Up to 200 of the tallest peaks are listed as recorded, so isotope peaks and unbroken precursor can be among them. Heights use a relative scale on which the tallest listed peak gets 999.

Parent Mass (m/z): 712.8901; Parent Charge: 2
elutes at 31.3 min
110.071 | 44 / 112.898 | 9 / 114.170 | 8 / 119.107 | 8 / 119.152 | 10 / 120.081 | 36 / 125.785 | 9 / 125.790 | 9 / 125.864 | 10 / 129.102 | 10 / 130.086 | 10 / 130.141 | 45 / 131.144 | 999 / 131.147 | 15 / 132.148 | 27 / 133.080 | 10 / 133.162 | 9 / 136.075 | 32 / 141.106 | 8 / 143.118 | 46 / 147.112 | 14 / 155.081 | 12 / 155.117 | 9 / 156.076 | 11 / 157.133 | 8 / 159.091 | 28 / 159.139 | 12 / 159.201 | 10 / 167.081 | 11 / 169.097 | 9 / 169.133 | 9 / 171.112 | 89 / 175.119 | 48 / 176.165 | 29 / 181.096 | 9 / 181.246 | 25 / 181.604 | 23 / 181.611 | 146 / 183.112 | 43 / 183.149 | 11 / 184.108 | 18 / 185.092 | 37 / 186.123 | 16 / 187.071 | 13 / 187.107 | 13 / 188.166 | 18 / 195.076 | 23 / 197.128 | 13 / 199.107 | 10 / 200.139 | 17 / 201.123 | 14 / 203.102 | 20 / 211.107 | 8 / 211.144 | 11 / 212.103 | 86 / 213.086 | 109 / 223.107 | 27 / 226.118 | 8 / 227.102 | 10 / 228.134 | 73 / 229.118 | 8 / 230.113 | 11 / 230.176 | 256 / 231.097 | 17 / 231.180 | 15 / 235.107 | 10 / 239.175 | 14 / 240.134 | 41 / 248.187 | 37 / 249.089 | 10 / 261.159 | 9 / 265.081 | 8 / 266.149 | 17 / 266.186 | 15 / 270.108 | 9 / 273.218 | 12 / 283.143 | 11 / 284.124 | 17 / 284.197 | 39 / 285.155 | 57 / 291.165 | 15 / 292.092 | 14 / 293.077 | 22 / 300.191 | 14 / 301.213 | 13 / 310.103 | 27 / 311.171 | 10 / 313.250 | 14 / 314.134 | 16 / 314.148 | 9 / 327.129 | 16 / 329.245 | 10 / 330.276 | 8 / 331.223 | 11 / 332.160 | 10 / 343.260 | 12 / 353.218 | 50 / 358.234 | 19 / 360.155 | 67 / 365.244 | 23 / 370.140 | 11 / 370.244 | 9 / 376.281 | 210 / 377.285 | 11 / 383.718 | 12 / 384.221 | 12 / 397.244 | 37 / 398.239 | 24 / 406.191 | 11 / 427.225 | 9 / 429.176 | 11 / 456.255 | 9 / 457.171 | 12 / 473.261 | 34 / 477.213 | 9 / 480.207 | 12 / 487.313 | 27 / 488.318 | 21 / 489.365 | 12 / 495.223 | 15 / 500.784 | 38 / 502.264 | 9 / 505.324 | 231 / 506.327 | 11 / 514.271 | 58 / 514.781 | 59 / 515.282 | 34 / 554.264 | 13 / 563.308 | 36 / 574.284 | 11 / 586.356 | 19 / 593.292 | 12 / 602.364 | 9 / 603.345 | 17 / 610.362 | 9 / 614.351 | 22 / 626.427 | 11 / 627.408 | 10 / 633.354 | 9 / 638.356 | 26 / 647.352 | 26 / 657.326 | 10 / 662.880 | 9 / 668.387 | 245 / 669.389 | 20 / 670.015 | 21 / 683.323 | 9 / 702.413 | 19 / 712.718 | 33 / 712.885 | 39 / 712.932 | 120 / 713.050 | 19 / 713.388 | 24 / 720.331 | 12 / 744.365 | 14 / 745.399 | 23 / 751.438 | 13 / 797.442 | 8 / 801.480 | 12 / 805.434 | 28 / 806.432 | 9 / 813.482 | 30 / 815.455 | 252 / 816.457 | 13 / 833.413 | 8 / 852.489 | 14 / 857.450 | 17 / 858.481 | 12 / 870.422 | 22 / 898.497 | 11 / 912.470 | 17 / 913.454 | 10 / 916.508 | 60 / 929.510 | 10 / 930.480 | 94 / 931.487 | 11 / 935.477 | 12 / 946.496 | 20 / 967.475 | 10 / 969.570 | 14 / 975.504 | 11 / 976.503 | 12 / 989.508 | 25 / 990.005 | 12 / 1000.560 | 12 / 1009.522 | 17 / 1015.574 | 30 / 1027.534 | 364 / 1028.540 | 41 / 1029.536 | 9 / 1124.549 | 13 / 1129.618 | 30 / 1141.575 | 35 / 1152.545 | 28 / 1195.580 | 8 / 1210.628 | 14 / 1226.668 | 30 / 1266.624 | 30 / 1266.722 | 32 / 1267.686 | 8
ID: LGINPDFYEK[TMT6plex]
Confidence: secure, 99%
Close rivals: none
Theoretical neutral mass: 1423.7550 Da | Error: +7.5 ppm | Intensity explained: 54% | Cleavages seen: 8 of 9 | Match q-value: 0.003 | Protein: Lon protease (lon, P0A9M0) | Protein's organism: Escherichia coli | Observed mass: 1423.766 Da
Peak labels: immonium F 120.081, reporter 130.141, reporter 131.144, reporter 131.147, reporter iso1 132.148, immonium Y 136.075, a2 143.118, b2 171.112, NP-28 internal 184.108, PD-28 internal 185.092, IN-28 internal 200.139, NP internal 212.103, PD internal 213.086, IN internal 228.134, b3-18 266.186, b3 284.197, GIN internal 285.155, NPD internal 327.129, PDF internal 360.155, a4 370.244, y1 376.281, y1 iso1 377.285, b4 398.239, y2-18 487.313, y2 505.324, y2 iso1 506.327, y6^2 514.271, b6-17 593.292, y9-18^2 647.352, y3 668.387, y3 iso1 669.389, precursor^2 712.885, precursor^2 iso1 713.388, y4-18 797.442, y4 815.455, y4 iso1 816.457, y5-18 912.470, y5-17 913.454, y5 930.480, y5 iso1 931.487, y6-18 1009.522, y6 1027.534, y6 iso1 1028.540, y6 iso2 1029.536, y7-17 1124.549, y7 1141.575

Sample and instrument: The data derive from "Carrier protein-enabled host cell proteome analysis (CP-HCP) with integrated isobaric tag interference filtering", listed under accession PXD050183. Organism(s): Escherichia coli. Recorded for this sample: strain: DH5-alpha; material: cell lysate digest; medium: LB broth. Digestion enzyme: trypsin. For these measurements the instrument was Orbitrap Fusion and fragmentation was done by HCD.